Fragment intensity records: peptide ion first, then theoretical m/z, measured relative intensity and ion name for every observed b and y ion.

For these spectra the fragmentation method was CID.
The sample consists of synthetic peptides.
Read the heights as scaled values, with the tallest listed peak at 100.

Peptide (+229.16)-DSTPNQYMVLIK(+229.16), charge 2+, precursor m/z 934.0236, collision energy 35
345.197 23 b1
376.276 63 y1
432.229 23 b2
489.360 53 y2
533.277 60 b3
602.444 58 y3
667.889 2 y9++
701.512 31 y4
744.373 11 b5
761.929 3 y11++
832.553 32 y5
872.431 31 b6
995.616 25 y6
1035.495 27 b7
1123.675 10 y7
1166.535 36 b8
1237.718 9 y8
1265.603 48 b9
1334.770 100 y9
1378.687 42 b10
1435.818 10 y10
1491.771 43 b11
1522.850 21 y11

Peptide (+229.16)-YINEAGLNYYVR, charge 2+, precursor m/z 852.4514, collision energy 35
274.187 2 y2
393.234 70 b1
437.251 8 y3
442.735 1 y7++
478.253 13 y8++
506.318 43 b2
599.796 1 y10++
600.314 12 y4
620.361 34 b3
656.338 1 y11++
714.357 16 y5
749.403 91 b4
820.440 78 b5
827.441 10 y6
877.462 46 b6
884.462 46 y7
955.500 100 y8
990.546 32 b7
1084.542 30 y9
1104.589 45 b8
1198.585 99 y10
1267.652 28 b9
1311.669 88 y11
1430.715 20 b10
1529.784 31 b11

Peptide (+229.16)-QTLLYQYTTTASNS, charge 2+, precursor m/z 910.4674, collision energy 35
307.125 12 y3
378.162 12 y4
459.276 12 b2
479.210 18 y5
572.361 35 b3
580.257 24 y6
681.305 29 y7
685.445 94 b4
844.368 53 y8
848.508 100 b5
972.427 35 y9
976.567 88 b6
1135.490 47 y10
1139.630 88 b7
1240.677 53 b8
1248.574 12 y11
1341.725 53 b9
1442.773 53 b10
1513.810 59 b11
1600.842 18 b12

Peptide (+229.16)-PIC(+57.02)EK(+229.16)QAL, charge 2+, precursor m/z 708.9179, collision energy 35
409.253 1 y5++
440.307 11 b2
489.268 2 y6++
543.823 29 b5++
545.810 2 y7++
600.338 8 b3
607.852 65 b6++
643.371 100 b7++
688.456 33 y4
729.380 15 b4
817.498 8 y5
977.529 21 y6
1086.638 2 b5
1090.613 4 y7

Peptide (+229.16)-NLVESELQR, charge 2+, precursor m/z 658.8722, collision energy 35
303.178 4 y2
316.672 8 y5++
344.213 43 b1
381.193 4 y6++
416.262 58 y3
430.727 2 y7++
457.297 41 b2
545.304 6 y4
556.366 55 b3
632.336 80 y5
685.408 76 b4
761.379 36 y6
772.440 18 b5
860.447 55 y7
901.483 100 b6
973.531 40 y8
1014.567 40 b7
1142.625 39 b8

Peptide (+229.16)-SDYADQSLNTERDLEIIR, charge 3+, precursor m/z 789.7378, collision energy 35
288.203 2 y2
317.202 4 b1
379.724 2 y6++
401.287 20 y3
432.229 31 b2
457.775 21 y7++
522.296 5 y8++
530.330 6 y4
572.820 4 y9++
595.292 11 b3
629.841 6 y10++
643.414 49 y5
666.330 16 b4
686.383 8 y11++
729.899 10 y12++
758.441 43 y6
781.357 53 b5
793.928 15 y13++
805.386 28 b12++
851.442 6 y14++
862.900 51 b13++
886.961 6 y15++
909.415 12 b6
914.542 8 y7
919.442 11 b14++
968.492 67 y16++
983.963 100 b15++
996.447 13 b7
1026.006 6 y17++
1040.505 46 b16++
1043.584 2 y8
1097.047 27 b17++
1109.531 6 b8
1223.574 5 b9
1324.622 1 b10
1453.664 4 b11

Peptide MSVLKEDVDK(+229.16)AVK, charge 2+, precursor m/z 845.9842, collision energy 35
317.218 12 y3
318.148 1 b3
402.202 3 b7++
431.232 4 b4
502.303 12 y7++
559.327 4 b5
566.824 50 y8++
630.872 6 y9++
674.476 6 y4
688.370 100 b6
803.397 9 b7
888.572 1 y6
1003.599 20 y7
1132.641 37 y8
1260.736 4 y9
1373.820 5 y10
1374.750 62 b10

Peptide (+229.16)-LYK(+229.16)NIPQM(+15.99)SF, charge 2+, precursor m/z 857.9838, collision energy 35
343.254 5 b1
400.154 8 y3
506.318 6 b2
528.212 5 y4
545.855 19 b5++
594.381 3 b6++
605.329 4 y8++
625.265 42 y5
658.411 26 b7++
686.860 4 y9++
731.928 24 b8++
738.349 9 y6
775.444 73 b9++
863.576 5 b3
977.618 21 b4
1090.703 100 b5
1209.650 4 y8
1315.814 4 b7
1372.713 7 y9

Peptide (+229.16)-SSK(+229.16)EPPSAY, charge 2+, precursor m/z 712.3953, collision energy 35
317.202 3 b1
404.234 3 b2
437.203 10 y4
445.771 60 b4++
494.297 27 b5++
534.256 87 y5
542.824 7 b6++
586.340 49 b7++
621.858 68 b8++
663.298 1 y6
761.492 15 b3
890.535 100 b4
987.588 4 b5
1020.556 3 y7
1107.588 7 y8
1171.672 1 b7

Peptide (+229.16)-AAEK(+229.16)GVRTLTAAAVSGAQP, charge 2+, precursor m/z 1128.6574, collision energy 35
743.461 2 b10++
778.980 3 b11++
814.498 10 b12++
850.017 17 b13++
858.545 2 b4
878.518 2 y16++
899.551 11 b14++
943.039 9 y17++
971.578 13 b16++
1007.096 30 b17++
1014.635 1 b6
1071.126 100 b18++
1384.868 2 b9
1398.770 2 y15
1485.915 1 b10
1556.952 2 b11
1627.990 2 b12
1699.027 2 b13
1798.095 2 b14

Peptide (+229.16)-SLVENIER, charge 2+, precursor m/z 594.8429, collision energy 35
175.119 23 y1
304.162 4 y2
317.202 23 b1
330.669 3 y5++
417.246 8 y3
430.286 34 b2
529.355 81 b3
531.289 86 y4
658.397 89 b4
660.331 22 y5
759.400 31 y6
772.440 83 b5
872.484 36 y7
885.524 57 b6
1014.567 100 b7